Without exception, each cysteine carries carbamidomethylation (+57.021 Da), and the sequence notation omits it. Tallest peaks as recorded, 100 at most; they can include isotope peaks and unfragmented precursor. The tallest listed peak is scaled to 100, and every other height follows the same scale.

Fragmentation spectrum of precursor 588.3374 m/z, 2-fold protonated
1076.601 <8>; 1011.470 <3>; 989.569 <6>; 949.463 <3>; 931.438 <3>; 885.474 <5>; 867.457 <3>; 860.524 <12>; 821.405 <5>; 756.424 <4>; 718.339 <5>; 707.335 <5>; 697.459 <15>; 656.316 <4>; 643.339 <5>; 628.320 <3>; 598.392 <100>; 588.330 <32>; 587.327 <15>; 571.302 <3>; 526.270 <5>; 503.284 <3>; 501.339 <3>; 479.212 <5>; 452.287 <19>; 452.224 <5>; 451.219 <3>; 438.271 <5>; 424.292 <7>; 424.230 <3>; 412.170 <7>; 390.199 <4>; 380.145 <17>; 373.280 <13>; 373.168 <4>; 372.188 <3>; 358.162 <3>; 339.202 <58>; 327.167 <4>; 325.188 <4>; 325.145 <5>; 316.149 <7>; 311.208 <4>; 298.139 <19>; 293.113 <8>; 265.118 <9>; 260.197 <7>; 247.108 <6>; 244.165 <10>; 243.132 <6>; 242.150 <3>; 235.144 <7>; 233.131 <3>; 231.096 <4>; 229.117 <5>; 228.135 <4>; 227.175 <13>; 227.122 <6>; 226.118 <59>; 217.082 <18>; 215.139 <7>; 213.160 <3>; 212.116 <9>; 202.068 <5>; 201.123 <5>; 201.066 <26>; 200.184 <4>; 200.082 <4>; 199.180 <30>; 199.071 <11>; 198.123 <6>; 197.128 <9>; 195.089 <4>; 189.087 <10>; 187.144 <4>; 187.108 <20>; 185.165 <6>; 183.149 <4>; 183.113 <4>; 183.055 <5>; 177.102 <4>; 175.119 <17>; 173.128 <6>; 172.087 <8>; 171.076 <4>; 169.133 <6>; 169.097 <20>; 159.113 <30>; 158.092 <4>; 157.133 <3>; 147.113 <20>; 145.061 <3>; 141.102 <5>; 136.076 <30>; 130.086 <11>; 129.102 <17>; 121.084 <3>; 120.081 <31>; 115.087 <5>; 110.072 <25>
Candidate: VSEYVPQIIK 99%
Molecular formula: C55H90N12O16; Observed mass: 1174.660 Da; Order not shown by the fragments: none
Identified fragments: 598.392 is y(5)+, 339.202 is int(PQI), 136.076 is imm Y, 159.113 is a(2)+, 147.113 is y(1)+, 187.108 is b(2)+, 169.097 is b(2)-H2O+, 298.139 is b(3)-H2O+, 452.287 is int(PQII), 129.102 is y(1)-H2O+, 380.145 is int(SEY), 697.459 is y(6)+, 373.280 is y(3)+, 860.524 is y(7)+, 130.086 is y(1)-NH3+, 1076.601 is y(9)+, 260.197 is y(2)+, 316.149 is b(3)+, 989.569 is y(8)+, 479.212 is b(4)+, 438.271 is int(VPQI), 325.188 is int(VPQ), 451.219 is a(4)+, 501.339 is y(4)+

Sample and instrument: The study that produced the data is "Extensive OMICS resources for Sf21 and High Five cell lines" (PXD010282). Organisms in this study: Spodoptera frugiperda and Trichoplusia ni. Proteogenomic resource study building genome assemblies and gene predictions for the insect cell lines Sf21 (Spodoptera frugiperda) and High Five (Trichoplusia ni). Deep proteomes of each cell line were acquired to validate predicted genes; there is no experimental treatment. Sample conditions: strain: Sf21; material: cells; extract: tryptic peptides, high pH reversed-phase prefractionated; method: MaxQuant Andromeda peak list, HCD FTMS. Proteolysis was carried out with trypsin. These are deconvoluted peaks, so an ion of higher charge, the precursor included, can appear at its 1+ m/z.